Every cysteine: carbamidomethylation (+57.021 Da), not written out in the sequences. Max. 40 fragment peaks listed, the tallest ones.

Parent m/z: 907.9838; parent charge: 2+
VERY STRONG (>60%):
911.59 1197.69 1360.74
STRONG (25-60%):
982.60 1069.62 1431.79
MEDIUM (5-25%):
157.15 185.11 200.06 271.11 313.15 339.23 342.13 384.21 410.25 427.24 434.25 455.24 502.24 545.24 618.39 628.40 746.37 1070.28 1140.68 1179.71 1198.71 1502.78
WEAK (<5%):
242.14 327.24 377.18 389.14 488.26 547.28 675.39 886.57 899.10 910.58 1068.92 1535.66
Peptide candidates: {"ALQAAYGASAPSVTSAALR[+10.0083]": "near certain"}
PTMs: a heavy SILAC label on R19
Formula: C72[13C]6H129N19[15N]4O26
Theoretical neutral mass: 1813.9562 Da
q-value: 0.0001
Protein match: Aflatoxin B1 aldehyde reductase member 2 (AKR7A2, O43488)
Residues: 279-297
Species: Homo sapiens
Precursor neutral mass: 1813.953 Da
Order taken from the database: A1-Q3, P11-V13, T14-R19
Fragment assignments:
a2	157.15
y1 or b2	185.11
b3	313.15
b4	384.21
a5	427.24
b5	455.24
b6	618.39
y6	628.40
b7	675.39
b8	746.37
b10-H2O	886.57
p-H2O++	899.10
y9	911.59
y10	982.60
y11	1069.62
y12	1140.68
y13-H2O	1179.71
y13	1197.69
y13 13C	1198.71
y14	1360.74
y15	1431.79
y16	1502.78

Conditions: Sample from Homo sapiens. Cleavage enzyme: trypsin. MS instrument: Orbitrap Ascend | fragmentation: HCD. The fragment scans are low resolution (about ±0.5 m/z).